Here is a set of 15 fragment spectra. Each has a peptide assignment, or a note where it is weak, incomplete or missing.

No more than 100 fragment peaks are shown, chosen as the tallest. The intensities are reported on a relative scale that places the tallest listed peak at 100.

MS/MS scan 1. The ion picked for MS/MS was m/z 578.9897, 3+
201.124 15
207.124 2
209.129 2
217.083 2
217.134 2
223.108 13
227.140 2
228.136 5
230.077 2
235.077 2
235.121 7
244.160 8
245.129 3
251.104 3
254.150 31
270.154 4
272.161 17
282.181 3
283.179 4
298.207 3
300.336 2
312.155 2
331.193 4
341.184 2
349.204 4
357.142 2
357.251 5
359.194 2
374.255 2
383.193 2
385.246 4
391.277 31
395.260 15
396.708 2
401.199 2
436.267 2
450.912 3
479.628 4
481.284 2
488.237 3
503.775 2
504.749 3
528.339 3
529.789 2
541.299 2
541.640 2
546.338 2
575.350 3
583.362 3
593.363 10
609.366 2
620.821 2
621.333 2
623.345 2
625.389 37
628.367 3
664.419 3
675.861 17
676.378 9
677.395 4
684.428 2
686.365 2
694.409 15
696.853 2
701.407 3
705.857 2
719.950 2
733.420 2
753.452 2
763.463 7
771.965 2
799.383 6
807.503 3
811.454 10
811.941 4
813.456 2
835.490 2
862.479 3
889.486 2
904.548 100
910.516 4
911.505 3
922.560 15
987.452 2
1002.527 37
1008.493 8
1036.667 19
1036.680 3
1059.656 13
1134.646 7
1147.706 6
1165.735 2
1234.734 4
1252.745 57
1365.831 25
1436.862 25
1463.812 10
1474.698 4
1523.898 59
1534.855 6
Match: ISAISEK[Label:2H(4)]PLS[Phospho]PHPIR[Label:13C(6)]
Confidence: confident
Modifications: a SILAC label on K7, phosphorylation on S10 and a heavy SILAC label on R15 | Precursor mass error: -0.1 ppm | Explained intensity: 68% | Observed mass: 1733.947 Da
Peaks accounted for:
b2	201.124
int(PH-CO)	207.124
int(SE)	217.083
int(PH)	235.121
b3-H2O	254.150
b3	272.161
int(SEK[Label:2H(4)]-H2O)	331.193
int(SEK[Label:2H(4)])	349.204
a4	357.251
int(SAIS)	359.194
y3-NH3	374.255
b4	385.246
y3	391.277
y4	528.339
y14^3+	541.299
p-H3PO4^3+	546.338
y10-H3PO4^2+	583.362
y10-H2O^2+	623.345
y5	625.389
y11^2+	675.861
y6-H3PO4	694.409
y7-H3PO4	807.503
y8-H3PO4	904.548
y8	1002.527
y9-H3PO4	1036.667
y9	1134.646
y11-H3PO4	1252.745
y12-H3PO4	1365.831
y13-H3PO4	1436.862
y12	1463.812
y14-H3PO4	1523.898
y13	1534.855

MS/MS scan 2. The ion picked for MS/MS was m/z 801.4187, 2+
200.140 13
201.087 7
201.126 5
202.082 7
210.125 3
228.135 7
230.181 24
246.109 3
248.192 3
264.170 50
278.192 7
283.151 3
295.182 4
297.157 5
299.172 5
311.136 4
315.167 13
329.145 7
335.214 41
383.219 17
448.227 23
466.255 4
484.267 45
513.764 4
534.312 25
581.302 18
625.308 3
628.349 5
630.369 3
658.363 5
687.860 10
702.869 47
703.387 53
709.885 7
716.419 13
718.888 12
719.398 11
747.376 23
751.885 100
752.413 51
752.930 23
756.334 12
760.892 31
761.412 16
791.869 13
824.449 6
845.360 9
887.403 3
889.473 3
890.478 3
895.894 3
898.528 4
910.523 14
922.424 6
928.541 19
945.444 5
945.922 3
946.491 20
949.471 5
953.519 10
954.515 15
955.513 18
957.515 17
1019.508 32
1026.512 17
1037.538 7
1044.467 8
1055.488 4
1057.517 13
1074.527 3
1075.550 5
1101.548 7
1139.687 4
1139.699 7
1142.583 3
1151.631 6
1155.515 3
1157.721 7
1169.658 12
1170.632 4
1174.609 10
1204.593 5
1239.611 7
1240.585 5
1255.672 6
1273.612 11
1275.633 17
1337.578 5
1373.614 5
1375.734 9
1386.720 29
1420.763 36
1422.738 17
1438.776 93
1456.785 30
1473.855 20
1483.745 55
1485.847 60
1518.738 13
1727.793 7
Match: no peptide assigned
Observed mass: 1600.823 Da

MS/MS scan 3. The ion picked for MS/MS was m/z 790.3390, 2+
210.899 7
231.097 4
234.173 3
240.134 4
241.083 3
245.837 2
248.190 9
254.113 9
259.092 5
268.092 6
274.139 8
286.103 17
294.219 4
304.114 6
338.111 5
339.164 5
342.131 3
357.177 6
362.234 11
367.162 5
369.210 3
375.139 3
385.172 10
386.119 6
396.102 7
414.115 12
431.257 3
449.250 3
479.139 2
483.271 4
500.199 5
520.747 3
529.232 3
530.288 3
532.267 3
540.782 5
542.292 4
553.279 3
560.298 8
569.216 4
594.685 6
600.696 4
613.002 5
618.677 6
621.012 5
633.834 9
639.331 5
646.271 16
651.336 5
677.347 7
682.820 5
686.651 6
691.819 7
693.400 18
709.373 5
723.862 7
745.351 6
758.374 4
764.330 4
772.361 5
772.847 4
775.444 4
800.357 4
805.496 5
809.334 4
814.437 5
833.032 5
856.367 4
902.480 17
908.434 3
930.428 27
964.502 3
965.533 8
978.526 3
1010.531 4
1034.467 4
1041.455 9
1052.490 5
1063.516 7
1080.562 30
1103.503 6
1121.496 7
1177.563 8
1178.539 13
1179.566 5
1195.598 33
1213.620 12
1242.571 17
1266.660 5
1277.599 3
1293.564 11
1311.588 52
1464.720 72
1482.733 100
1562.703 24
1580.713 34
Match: VAS[Phospho]PSQGQVGSSS[Phospho]PK[Label:2H(4)]
Confidence: likely
Could also be: VAS[Phospho]PSQGQVGSS[Phospho]SPK[Label:2H(4)] (unlikely); VAS[Phospho]PSQGQVGS[Phospho]SSPK[Label:2H(4)] (unlikely)
The site of the modification is ambiguous.
Observed mass: 1578.663 Da
Peaks accounted for (best match):
b3-H3PO4	240.134
y2	248.190
b3	338.111
y10-H2O^2+	520.747
y6	646.271
y14-H3PO4^2+	691.819
y7	745.351
y8-NH3	856.367
y9	930.428
y10-NH3	1041.455
y12	1242.571
y13-H3PO4	1311.588

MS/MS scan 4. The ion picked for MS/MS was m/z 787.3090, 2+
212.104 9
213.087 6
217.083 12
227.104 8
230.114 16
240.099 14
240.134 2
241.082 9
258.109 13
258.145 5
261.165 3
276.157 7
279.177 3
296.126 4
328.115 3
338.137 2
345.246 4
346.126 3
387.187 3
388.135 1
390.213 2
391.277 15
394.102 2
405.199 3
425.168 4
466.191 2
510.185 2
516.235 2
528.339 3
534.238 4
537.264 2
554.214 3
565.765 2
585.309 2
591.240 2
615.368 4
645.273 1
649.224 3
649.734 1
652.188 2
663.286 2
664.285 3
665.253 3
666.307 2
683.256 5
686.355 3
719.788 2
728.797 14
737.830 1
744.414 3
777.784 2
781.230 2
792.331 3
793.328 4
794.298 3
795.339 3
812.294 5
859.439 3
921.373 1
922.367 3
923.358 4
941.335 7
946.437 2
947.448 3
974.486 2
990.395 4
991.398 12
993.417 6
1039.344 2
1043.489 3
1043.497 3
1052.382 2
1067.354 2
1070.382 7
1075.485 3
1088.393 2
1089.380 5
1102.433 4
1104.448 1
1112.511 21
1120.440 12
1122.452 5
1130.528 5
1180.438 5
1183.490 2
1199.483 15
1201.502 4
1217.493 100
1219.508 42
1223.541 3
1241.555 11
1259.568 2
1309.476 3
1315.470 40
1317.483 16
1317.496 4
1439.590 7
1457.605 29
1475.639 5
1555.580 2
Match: SEESS[Phospho]DDESHPLR[Label:13C(6)]
Confidence: likely
Could also be: SEES[Phospho]SDDESHPLR[Label:13C(6)] (unlikely)
The site of the modification is ambiguous.
Observed mass: 1572.603 Da
Peaks accounted for (best match):
b2	217.083
b3-H2O	328.115
b3	346.126
y3	391.277
y4	528.339
y10-H3PO4^2+	565.765
y5	615.368
y6	744.414
y7	859.439
y9-H3PO4	1043.489
y10-H3PO4	1130.528
y11-H3PO4	1259.568

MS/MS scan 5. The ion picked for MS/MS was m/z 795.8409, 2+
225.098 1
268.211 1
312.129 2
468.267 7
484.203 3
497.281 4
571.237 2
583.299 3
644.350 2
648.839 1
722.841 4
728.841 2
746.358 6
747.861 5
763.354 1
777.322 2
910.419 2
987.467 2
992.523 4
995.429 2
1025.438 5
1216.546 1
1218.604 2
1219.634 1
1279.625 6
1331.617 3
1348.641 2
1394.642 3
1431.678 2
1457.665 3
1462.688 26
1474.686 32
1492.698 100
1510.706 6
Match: GSS[Phospho]FQSGR[Label:13C(6)]DDTWR[Label:13C(6)]
Confidence: likely
Could also be: GS[Phospho]SFQSGR[Label:13C(6)]DDTWR[Label:13C(6)] (unlikely)
The site of the modification is ambiguous.
Observed mass: 1589.667 Da
Peaks accounted for (best match):
y3	468.267
y4	583.299
b9-H3PO4	910.419
y8-NH3	987.467
b10-H3PO4	1025.438
y10	1279.625
y11-H3PO4	1348.641

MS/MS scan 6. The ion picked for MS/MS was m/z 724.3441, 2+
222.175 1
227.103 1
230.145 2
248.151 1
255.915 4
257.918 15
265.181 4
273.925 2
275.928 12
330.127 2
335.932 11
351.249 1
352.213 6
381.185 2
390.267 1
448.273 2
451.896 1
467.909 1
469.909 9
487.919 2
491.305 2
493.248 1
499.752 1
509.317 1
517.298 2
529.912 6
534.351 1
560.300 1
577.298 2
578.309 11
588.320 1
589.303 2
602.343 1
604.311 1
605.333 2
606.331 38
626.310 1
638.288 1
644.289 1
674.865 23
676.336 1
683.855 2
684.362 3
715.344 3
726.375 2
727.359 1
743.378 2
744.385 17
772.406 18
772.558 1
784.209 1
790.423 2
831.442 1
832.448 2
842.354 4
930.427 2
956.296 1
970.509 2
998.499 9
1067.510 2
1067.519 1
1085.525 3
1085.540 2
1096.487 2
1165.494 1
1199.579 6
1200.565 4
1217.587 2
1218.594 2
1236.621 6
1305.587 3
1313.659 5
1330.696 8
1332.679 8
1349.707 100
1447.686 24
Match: ISQR[Label:13C(6)]DPS[Phospho]PESNK[Label:2H(4)]
Confidence: confident
Modifications: a heavy SILAC label on R4, phosphorylation on S7 and a SILAC label on K12 | Precursor mass error: -0.9 ppm | Explained intensity: 37% | Observed mass: 1446.674 Da
Peaks accounted for:
y2-NH3	248.151
y2	265.181
y3	352.213
b4	491.305
int(SQR[Label:13C(6)]D)	493.248
b9-H3PO4^2+	499.752
y5-H2O	560.300
y5	578.309
b5-H2O	588.320
b5-NH3	589.303
b5	606.331
p-H2O^2+	715.344
y7-H3PO4	744.385
b7-H3PO4	772.406
y7	842.354
b9-H3PO4	998.499
b10-H3PO4	1085.525
b9	1096.487
b10-H2O	1165.494
b11-H3PO4	1199.579
y11-H3PO4	1236.621
p	1447.686

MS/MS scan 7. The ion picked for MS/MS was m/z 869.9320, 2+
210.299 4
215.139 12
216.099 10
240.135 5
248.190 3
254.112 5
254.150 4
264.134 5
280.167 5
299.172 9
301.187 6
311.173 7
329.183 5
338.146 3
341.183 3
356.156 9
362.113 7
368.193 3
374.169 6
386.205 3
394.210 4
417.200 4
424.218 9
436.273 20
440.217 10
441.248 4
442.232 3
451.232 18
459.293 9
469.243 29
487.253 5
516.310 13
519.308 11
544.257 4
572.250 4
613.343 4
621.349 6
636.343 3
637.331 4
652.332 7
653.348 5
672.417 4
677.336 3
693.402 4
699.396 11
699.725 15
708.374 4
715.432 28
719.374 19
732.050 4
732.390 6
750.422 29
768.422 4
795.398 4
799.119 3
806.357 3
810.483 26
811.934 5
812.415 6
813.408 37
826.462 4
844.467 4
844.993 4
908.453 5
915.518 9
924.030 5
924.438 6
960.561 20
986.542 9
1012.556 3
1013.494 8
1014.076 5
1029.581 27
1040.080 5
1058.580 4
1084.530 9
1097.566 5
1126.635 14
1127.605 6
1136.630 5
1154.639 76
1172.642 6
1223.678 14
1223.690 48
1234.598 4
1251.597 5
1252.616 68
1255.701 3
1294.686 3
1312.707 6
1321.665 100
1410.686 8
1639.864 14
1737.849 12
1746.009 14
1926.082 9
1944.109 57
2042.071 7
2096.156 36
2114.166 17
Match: GSALGTPAAAEPVT[Phospho]PTSK[Label:2H(4)]
Confidence: confident
Modifications: phosphorylation on T14 and a SILAC label on K18 | Precursor mass error: +0.4 ppm | Explained intensity: 35% | Observed mass: 1737.849 Da
Peaks accounted for:
b3	216.099
int(PAA)	240.135
a4	301.187
b4-H2O	311.173
b4	329.183
int(TPAA)	341.183
b5-H2O	368.193
b5	386.205
y4	436.273
int(PAAAE)	440.217
b6-H2O	469.243
b6	487.253
y5-H3PO4	519.308
b8-H2O	637.331
y13^2+	677.336
b9-H2O	708.374
y7-H3PO4	715.432
y7-H2O	795.398
y7	813.408
y8-H3PO4	844.467
b11-H2O	908.453
y9-H3PO4	915.518
y8-H2O	924.438
y10-H3PO4	986.542
y9	1013.494
y10	1084.530
y12-H3PO4	1154.639
y12-H2O	1234.598
y12	1252.616
y13-H3PO4	1255.701
y14-H3PO4	1312.707
y14	1410.686

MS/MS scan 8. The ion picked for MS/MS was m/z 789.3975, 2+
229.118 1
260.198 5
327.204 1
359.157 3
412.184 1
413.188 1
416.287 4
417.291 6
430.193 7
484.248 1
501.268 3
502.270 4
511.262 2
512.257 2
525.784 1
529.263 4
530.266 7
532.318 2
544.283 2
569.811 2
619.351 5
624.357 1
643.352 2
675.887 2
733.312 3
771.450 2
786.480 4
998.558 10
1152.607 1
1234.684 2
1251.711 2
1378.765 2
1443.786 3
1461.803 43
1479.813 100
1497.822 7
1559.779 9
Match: EVLAS[Phospho]PDR[Label:13C(6)]LWGSR[Label:13C(6)]
Confidence: probable
Modifications: phosphorylation on S5, a heavy SILAC label on R8 and a heavy SILAC label on R13 | Precursor mass error: +0.2 ppm | Explained intensity: 8% | Observed mass: 1576.780 Da
Peaks accounted for:
b2	229.118
y10-H3PO4^2+	569.811
y5	624.357
y12-H3PO4^2+	675.887
y6	786.480
y8	998.558
y11-H3PO4	1251.711

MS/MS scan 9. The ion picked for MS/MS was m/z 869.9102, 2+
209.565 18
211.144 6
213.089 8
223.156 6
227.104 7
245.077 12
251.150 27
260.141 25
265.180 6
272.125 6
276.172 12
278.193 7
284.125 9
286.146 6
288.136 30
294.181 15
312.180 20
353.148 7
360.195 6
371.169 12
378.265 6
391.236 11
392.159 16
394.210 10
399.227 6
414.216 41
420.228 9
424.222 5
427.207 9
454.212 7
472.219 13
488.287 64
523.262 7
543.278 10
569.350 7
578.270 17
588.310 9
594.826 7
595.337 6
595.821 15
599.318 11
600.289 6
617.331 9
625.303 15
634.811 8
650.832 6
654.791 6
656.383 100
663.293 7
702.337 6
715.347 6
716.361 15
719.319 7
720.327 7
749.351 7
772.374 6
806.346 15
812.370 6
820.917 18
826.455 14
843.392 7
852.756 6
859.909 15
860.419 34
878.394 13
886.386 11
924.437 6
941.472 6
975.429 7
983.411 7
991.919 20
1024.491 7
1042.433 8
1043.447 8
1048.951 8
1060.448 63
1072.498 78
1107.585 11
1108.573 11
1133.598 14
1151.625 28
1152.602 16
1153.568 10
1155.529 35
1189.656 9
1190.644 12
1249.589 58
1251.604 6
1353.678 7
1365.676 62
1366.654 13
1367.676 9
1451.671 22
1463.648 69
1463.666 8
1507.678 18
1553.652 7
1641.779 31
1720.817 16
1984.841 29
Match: TWTTPEVTS[Phospho]PPPSPR[Label:13C(6)]
Confidence: unlikely
Could also be: TWTTPEVT[Phospho]SPPPSPR[Label:13C(6)] (unlikely)
The site of the modification is ambiguous.
Observed mass: 1737.806 Da
Peaks accounted for (best match):
a2	260.141
y2	278.193
b2	288.136
b3-H2O	371.169
y8-NH3^2+	454.212
b4-H2O	472.219
y11^2+	625.303
y6	656.383
y7-NH3	806.346
p-H3PO4^2+	820.917
y8-H3PO4	826.455
y8	924.437
y11-H3PO4	1151.625
y11	1249.589
y13	1451.671

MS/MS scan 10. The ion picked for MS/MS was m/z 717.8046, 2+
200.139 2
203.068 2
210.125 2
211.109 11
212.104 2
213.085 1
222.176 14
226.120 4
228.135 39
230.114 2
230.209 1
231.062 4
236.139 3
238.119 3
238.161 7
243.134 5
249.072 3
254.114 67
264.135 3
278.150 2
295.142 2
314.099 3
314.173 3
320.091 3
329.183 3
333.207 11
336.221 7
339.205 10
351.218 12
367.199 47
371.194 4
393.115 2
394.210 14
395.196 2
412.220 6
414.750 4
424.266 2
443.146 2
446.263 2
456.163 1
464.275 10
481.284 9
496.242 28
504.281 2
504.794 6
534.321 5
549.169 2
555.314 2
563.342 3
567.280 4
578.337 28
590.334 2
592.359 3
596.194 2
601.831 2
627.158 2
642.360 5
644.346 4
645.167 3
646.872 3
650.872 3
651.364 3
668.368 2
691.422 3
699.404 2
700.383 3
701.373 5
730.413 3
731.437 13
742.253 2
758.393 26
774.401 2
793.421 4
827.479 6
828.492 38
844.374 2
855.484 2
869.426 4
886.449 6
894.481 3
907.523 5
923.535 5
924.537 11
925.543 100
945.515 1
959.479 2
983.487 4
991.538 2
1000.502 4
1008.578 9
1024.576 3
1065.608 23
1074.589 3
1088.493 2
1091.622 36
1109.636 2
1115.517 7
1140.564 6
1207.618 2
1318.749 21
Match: DGM[Oxidation]DNQGGYGSVGR[Label:13C(6)]
Confidence: probable
Modifications: oxidation on M3 and a heavy SILAC label on R14 | Precursor mass error: +0.7 ppm | Explained intensity: 10% | Observed mass: 1433.595 Da
Peaks accounted for:
y2	238.161
b3	320.091
y4	424.266
y5	481.284
b5	549.169
y6	644.346
y7	701.373
y8	758.393
y9-NH3	869.426
y9	886.449
y10	1000.502
y11	1115.517

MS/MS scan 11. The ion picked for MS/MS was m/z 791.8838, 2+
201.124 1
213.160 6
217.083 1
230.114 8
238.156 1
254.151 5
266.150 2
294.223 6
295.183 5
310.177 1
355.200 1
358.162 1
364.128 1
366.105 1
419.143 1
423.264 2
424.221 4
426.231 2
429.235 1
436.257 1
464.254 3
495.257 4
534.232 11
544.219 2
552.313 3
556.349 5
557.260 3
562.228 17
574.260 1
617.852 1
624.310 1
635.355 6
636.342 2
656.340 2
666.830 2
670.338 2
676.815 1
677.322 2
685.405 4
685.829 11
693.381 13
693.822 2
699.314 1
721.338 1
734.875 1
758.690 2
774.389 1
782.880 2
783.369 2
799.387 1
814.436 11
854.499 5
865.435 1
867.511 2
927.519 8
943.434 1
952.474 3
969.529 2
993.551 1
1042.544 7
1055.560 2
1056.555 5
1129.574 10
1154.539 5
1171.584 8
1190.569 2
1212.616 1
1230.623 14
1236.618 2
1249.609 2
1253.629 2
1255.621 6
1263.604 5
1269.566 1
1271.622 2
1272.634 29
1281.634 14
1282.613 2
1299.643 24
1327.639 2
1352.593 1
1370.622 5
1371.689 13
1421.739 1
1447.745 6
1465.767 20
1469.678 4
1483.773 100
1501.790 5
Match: IVTDSDSK[Label:2H(4)]T[Phospho]EELR[Label:13C(6)]
Confidence: probable
Modifications: a SILAC label on K8, phosphorylation on T9 and a heavy SILAC label on R13 | Precursor mass error: -0.1 ppm | Explained intensity: 24% | Observed mass: 1581.753 Da
Peaks accounted for:
b2	213.160
y2	294.223
int(TDSD)	419.143
y3	423.264
y6-H2O^2+	424.221
b4	429.235
y4	552.313
y5-H3PO4	635.355
y11-H2O^2+	676.815
y11-H2O^2+ isotope	677.322
p-H2O^2+	782.880
p-NH3^2+	783.369
y7-H3PO4	854.499
y6	865.435
y7	952.474
y8-H3PO4	969.529
y9-H3PO4	1056.555
y9	1154.539
y10-H3PO4	1171.584
y10	1269.566
y11-H3PO4	1272.634
y11-H2O	1352.593
y11	1370.622
y12-H3PO4	1371.689
y12	1469.678

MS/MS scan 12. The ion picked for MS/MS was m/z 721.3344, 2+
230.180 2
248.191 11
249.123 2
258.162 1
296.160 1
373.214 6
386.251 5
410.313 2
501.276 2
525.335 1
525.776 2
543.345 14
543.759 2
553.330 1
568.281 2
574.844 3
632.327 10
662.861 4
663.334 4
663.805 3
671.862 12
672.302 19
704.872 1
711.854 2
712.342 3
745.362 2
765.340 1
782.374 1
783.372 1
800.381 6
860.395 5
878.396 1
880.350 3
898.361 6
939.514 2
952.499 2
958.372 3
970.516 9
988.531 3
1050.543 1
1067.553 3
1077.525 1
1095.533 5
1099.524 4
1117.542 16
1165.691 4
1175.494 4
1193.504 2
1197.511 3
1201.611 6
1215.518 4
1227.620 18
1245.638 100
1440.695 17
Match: Y[Phospho]LDQK[Label:2H(4)]S[Phospho]PTPK[Label:2H(4)]P
Confidence: possible
Could also be: YLDQK[Label:2H(4)]S[Phospho]PT[Phospho]PK[Label:2H(4)]P (unlikely)
The site of the modification is ambiguous.
Observed mass: 1440.654 Da
Peaks accounted for (best match):
y2-H2O	230.180
y2	248.191
y5-H2O	525.335
y5	543.345
b10^2+	663.805
p-H2O^2+	712.342
y8-H2O	952.499
y8	970.516
y9-H2O	1067.553

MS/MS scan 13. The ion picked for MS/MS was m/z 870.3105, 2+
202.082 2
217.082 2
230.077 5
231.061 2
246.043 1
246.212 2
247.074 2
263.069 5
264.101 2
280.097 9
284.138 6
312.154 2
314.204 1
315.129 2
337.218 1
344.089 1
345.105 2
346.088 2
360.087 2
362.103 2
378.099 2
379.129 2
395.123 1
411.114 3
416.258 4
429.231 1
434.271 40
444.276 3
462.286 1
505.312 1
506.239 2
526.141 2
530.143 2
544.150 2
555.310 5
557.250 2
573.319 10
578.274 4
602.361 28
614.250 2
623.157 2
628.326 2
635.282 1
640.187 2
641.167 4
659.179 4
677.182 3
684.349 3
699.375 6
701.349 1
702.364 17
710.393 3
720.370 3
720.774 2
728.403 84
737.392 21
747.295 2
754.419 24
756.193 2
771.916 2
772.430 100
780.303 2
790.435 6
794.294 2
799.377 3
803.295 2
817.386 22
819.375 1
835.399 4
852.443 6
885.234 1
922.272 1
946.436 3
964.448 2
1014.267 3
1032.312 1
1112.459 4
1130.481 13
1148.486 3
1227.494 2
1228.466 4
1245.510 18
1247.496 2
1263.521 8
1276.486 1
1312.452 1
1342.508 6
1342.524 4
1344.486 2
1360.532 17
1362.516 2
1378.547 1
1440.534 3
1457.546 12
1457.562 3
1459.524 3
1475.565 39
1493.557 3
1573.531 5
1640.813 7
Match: ESLK[Label:2H(4)]EEDES[Phospho]DDDNM
Confidence: confident
Modifications: a SILAC label on K4 and phosphorylation on S9 | Precursor mass error: -0.1 ppm | Explained intensity: 15% | Observed mass: 1738.606 Da
Peaks accounted for:
b2	217.082
y2-NH3	247.074
y2	264.101
b3-H2O	312.154
y3-NH3	362.103
y3	379.129
b4-H2O	444.276
b4	462.286
b5-H2O	573.319
b6-H2O	702.364
b6	720.370
b7-H2O	817.386
b7	835.399
y8-H3PO4	922.272
b8-H2O	946.436
b8	964.448
b10-H3PO4	1148.486
b10-H2O	1228.466
b11-H3PO4	1263.521
b12-H3PO4	1378.547
b13-NH3	1573.531

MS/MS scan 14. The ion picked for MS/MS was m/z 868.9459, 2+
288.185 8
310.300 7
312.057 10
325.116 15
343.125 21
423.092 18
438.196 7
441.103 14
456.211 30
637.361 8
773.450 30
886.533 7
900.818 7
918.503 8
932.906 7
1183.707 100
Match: S[Phospho]GSELPSILPEIWPK[Label:2H(4)]
Confidence: likely
Could also be: SGS[Phospho]ELPSILPEIWPK[Label:2H(4)] (unlikely)
The site of the modification is ambiguous.
Observed mass: 1735.877 Da
Peaks accounted for (best match):
b3	312.057
b4-H3PO4	343.125
b4-H2O	423.092
b4	441.103
b5-H3PO4	456.211
y6	773.450
y7	886.533
y10	1183.707

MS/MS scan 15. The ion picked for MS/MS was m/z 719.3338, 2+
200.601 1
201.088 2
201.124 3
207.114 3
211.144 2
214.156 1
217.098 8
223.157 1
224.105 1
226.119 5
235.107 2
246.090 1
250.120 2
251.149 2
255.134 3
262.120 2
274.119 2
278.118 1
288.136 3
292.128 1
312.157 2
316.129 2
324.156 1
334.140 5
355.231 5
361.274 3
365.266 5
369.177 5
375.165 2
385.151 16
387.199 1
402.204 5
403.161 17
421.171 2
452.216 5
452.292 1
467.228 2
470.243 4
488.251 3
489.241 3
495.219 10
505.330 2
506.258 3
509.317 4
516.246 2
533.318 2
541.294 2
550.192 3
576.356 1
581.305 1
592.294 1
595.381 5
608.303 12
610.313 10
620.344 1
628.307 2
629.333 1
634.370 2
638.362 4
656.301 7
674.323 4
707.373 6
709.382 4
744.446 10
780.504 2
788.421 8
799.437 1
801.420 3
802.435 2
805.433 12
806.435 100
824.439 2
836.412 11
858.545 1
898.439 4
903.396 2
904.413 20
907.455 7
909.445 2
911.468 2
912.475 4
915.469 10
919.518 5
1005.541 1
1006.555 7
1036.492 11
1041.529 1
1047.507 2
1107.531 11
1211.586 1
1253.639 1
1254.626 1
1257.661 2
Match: EGFSIPVS[Phospho]ADGFK[Label:2H(4)]
Confidence: confident
Modifications: phosphorylation on S8 and a SILAC label on K13 | Precursor mass error: +0.3 ppm | Explained intensity: 39% | Observed mass: 1436.653 Da
Peaks accounted for:
int(GFS-H2O)	274.119
int(GFS)	292.128
b3-H2O	316.129
b3	334.140
y3	355.231
b4-H2O	403.161
b4	421.171
b5-H2O	516.246
y5	541.294
int(PVS[Phospho]AD)	550.192
y6-H3PO4	610.313
y7-H3PO4	709.382
y8-H3PO4	806.435
y8	904.413
y9-H3PO4	919.518
y10-H3PO4	1006.555

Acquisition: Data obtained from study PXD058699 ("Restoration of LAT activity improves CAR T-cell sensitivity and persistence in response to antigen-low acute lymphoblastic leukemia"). The material is from Homo sapiens. enzyme=trypsin. Measured on Q Exactive HF-X. Fragments with a clear isotope pattern were recalculated as singly charged ions.